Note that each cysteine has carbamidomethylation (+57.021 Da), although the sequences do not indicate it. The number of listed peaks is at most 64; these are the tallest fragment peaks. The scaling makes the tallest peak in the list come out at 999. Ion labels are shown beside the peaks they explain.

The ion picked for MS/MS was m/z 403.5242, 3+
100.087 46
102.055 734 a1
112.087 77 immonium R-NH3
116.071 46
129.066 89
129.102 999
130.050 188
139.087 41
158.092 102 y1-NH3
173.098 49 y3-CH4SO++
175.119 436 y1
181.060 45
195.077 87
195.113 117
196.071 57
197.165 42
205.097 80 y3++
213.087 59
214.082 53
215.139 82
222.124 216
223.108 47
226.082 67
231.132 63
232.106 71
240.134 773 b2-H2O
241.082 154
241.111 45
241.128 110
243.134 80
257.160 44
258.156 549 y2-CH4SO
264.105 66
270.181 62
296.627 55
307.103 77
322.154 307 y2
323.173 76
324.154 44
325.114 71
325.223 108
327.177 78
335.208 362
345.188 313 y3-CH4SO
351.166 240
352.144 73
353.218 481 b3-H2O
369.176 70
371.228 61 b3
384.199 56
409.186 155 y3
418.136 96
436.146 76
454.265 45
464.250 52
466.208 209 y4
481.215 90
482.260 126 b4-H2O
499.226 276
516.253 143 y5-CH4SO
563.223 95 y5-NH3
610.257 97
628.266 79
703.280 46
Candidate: EKIEENGSM(ox)R [99%]
PTMs: oxidation on M9 | Explained intensity: 48% | Cleavages seen: 5 of 9 | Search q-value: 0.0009

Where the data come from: The sample was sourced from Rattus norvegicus. The study defines the protein composition of scent marks deposited by female rats and compares it with voided urine and clitoral gland extracts to identify the tissue origin of scent proteins. Samples come from Brown Norway and Wistar Han laboratory females and from wild-caught females, and were analysed by label-free quantitative proteomics. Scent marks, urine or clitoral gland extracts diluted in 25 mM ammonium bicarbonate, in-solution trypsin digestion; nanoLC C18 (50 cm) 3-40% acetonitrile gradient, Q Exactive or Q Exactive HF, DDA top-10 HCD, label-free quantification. Sample conditions: method: nanoLC-MS/MS, data-dependent acquisition, label-free. Proteins were proteolysed with trypsin.